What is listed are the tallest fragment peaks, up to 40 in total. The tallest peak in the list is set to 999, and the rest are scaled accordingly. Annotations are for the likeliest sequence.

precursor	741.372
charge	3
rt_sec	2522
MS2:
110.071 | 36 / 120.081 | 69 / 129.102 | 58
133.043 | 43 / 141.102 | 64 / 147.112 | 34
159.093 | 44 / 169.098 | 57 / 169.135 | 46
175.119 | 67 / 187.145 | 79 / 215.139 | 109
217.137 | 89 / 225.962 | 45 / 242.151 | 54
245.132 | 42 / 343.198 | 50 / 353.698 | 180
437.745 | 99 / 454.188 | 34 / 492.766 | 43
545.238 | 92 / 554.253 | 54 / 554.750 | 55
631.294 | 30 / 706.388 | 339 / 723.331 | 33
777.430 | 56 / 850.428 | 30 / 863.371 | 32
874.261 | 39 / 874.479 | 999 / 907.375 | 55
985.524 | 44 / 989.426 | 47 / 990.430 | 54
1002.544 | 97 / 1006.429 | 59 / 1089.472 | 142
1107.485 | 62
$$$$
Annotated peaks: 175.119: y(1) | 706.388: y(6) | 353.698: y(6)++ | 777.430: y(7) | 874.479: y(8) | 437.745: y(8)++ | 1002.544: y(9) | 245.132: b(2) | 631.294: b(6) | 907.375: b(8) | 1006.429: b(9) | 1107.485: b(10) | 985.524: y(9)-NH3 | 492.766: y(9)-H2O++ | 989.426: b(9)-NH3 | 1089.472: b(10)-H2O | 217.137: a(2) | 141.102: int PA-CO | 169.098: int PA | 187.145: int TL-CO | 215.139: int TL | 242.151: int LQ | 343.198: int TLQ | 990.430: b(9)-NH3 13C
Proposed sequence: LMNSNAM(+15.99)EVTLQPAPAVTYR (firm, 98%)
Modified residues: oxidation on M7 | Monoisotopic mass: 2221.0871 Da | Matched intensity: 80% | Bond coverage: 10 of 19 | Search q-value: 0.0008 | Measured neutral mass: 2221.094 Da | Specificity: one end was not made by the enzyme | Order not shown by the fragments: L1-M2, N3-A6, M7-E8, P15-Y19

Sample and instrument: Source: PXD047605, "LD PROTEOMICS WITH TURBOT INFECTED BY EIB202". Biological source: Scophthalmus maximus. Sample details: material: liver lipid droplets; time: 48 hours post-injection; treatment: PBS injection (control). Digest: trypsin. These are HCD spectra acquired on Q Exactive HF.